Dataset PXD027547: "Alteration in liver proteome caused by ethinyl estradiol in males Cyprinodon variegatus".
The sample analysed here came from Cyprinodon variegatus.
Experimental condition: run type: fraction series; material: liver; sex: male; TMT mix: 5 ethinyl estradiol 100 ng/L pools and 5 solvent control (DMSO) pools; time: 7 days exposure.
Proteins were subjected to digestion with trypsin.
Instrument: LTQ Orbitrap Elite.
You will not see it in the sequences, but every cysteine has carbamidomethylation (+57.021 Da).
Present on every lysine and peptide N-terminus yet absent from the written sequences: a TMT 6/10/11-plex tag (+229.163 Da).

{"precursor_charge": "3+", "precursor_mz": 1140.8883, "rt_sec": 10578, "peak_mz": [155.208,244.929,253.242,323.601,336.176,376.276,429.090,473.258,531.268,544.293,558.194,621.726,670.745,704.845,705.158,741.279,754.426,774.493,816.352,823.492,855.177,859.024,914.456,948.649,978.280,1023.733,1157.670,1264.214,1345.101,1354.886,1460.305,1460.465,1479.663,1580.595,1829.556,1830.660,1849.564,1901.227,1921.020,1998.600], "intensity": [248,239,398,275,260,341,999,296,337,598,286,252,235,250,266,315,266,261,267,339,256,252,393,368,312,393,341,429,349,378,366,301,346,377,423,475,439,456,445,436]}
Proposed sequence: DQAPICPVDASGCFTSEVTDFAGQYVK
Assignment confidence: 0.60
Other contenders: other - 0.40
Peak annotations: y1 376.276; b2 473.258; b3 544.293; b5 754.426; y5 823.492; b6 914.456